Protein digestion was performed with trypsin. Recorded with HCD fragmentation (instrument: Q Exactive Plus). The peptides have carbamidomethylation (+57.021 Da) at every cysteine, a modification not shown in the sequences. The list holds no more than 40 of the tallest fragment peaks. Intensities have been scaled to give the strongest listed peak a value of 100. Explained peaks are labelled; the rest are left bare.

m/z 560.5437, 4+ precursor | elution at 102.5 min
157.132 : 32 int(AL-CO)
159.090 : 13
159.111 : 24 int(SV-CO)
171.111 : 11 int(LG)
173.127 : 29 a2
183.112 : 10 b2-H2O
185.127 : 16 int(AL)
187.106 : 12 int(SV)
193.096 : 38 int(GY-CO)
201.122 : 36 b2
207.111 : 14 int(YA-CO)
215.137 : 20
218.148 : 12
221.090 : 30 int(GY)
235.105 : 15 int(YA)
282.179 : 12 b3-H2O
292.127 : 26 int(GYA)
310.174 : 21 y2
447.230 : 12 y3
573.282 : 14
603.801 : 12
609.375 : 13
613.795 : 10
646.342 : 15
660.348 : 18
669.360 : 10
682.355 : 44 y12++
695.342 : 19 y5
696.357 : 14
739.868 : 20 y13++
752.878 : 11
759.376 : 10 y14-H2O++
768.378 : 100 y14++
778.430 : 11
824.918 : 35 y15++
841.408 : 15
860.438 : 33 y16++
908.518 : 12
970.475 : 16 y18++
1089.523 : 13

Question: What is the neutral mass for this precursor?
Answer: 2238.146 Da = 4 × (m/z − 1.00728).

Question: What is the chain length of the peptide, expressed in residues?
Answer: 21 residues.

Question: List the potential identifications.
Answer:
1. LSVGYALGN[Deamidated]GLRVAGDFTHYK (98%)

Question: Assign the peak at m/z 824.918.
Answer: m/z 824.918 = y15++; the last 15 residues (LGNGLRVAGDFTHYK), charge 2+.

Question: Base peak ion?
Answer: The peak at m/z 768.378 belongs to y14++, i.e. the last 14 residues (GNGLRVAGDFTHYK), charge 2+.

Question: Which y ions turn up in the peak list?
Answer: y2, y3, y5, y12, y13, y14, y15, y16 and y18.

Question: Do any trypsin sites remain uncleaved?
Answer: After R12; 1 in total.